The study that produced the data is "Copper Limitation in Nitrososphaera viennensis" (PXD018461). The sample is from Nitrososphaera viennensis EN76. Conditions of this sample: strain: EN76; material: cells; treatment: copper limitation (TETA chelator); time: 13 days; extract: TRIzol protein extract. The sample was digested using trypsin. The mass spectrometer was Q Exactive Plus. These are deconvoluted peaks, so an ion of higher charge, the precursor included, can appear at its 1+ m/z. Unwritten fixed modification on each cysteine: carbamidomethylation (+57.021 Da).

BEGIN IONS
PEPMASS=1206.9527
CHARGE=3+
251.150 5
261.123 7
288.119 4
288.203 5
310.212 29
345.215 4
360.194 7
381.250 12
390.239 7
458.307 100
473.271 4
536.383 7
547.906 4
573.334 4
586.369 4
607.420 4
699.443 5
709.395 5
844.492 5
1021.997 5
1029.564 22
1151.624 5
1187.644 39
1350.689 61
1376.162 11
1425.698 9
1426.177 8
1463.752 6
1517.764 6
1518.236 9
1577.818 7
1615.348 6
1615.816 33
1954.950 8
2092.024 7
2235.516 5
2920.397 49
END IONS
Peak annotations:
| m/z | ion |
|---|---|
| 288.203 | y2 |
| 458.307 | y4 |
| 573.334 | y5 |
| 844.492 | y8 |
| 1029.564 | y10 |
| 1187.644 | y12 |
| 1350.689 | y13 |
| 1577.818 | y15 |
| 1954.950 | y18 |
| 2092.024 | y19 |
| 2920.397 | y27 |
| 390.239 | b3 |
| 586.369 | b5 |
| 699.443 | b6 |
| 1151.624 | b11-H2O |
| 261.123 | internal-YP |
| 310.212 | internal-PVI |
| 360.194 | internal-YPV |
| 381.250 | internal-PVIA |
Matches:
- LLYPVIAVNDAETKHDFDNIYGTGQSALDGIIR, fairly confident, 90%
PTMs: none | Explained intensity: 74% | Cleavages seen: 13 of 32 | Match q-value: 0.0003 | Protein: Adenosylhomocysteinase (ahcY1, A0A060HIF9) | Neutral mass: 3617.836 Da | Stretches of unproven order: L1-Y3, P4-V5, A7-K14, D16-D18, N19-I20, G22-T23, G24-Q25, S26-L28, G30-I31, I32-R33